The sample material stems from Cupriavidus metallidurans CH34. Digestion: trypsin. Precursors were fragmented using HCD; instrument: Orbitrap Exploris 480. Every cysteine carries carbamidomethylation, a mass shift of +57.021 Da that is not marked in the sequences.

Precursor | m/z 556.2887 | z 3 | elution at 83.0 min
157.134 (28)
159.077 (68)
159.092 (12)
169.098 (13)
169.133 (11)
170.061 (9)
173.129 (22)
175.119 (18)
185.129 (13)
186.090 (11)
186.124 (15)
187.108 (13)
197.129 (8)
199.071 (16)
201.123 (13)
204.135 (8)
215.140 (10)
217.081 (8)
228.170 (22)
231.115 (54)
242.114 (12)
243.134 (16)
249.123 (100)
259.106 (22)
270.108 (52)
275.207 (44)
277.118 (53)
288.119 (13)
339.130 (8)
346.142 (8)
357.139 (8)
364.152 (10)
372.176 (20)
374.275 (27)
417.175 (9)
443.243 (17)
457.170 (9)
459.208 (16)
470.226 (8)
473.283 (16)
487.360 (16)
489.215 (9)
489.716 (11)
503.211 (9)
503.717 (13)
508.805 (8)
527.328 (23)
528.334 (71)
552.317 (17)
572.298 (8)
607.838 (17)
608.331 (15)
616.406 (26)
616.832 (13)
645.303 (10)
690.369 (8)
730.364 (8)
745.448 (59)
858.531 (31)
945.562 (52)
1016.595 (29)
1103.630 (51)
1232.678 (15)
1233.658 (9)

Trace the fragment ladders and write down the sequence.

The precursor ion at m/z 556.2887 carries charge 3+, so its neutral mass is 1665.844 Da.

y series, C-terminal end first, starting from the mass of water plus a proton (19.018):
y2 275.207: +256.189 = possibly K + K
y3 374.275: +99.068 = V
y4 487.360: +113.085 = L/I
y5 616.406: +129.046 = E
y6 745.448: +129.042 = E
y7 858.531: +113.083 = L/I
y8 945.562: +87.031 = S
y9 1016.595: +71.033 = A
y10 1103.630: +87.035 = S
y11 1232.678: +129.048 = E
The gap from the last y ion to the whole peptide (MH+) is 434.17, which corresponds to a gap of unknown composition

b ladder (N-terminus first), start = proton (1.007):
b2 159.077: +158.070 = tentatively A + S, or G + T, order unknown
b3 288.119: +129.042 = E

Joining the ladders at b 288.119 and y 1232.678: 147.06 = F

From these steps alone: [158.070 Da]EFESASLEELV[256.189 Da]. L is written for L/I.

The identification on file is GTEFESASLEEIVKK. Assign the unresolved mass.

- GT: calculated 158.069, observed 158.070
- KK: calculated 256.190, observed 256.189
The peptide's calculated mass is 1665.846 Da.

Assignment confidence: 0.99
What each peak is:
y2 +KK 275.21
y3 +V 374.28
y4 +I 487.36
y5 +E 616.41
y6 +E 745.45
y7 +L 858.53
y8 +S 945.56
y8++ 473.28
y9 +A 1016.60
y9++ 508.81
y10 +S 1103.63
y10++ 552.32
y11 +E 1232.68
y11++ 616.83
y12++ +F 690.37
b2 +GT 159.08
b3 +E 288.12
y11-H2O++ 607.84
y11-NH3++ 608.33
b3-H2O 270.11
b4-H2O 417.18
int SL-CO 173.13
int ES-H2O 199.07
int SL 201.12
int LE-CO 215.14
int ES 217.08
int VK 228.17
int LE 243.13
int EF-CO 249.12
int EF-H2O 259.11
int EF 277.12
int FES-H2O 346.14
int FES 364.15
int LEE 372.18
int SLEE 459.21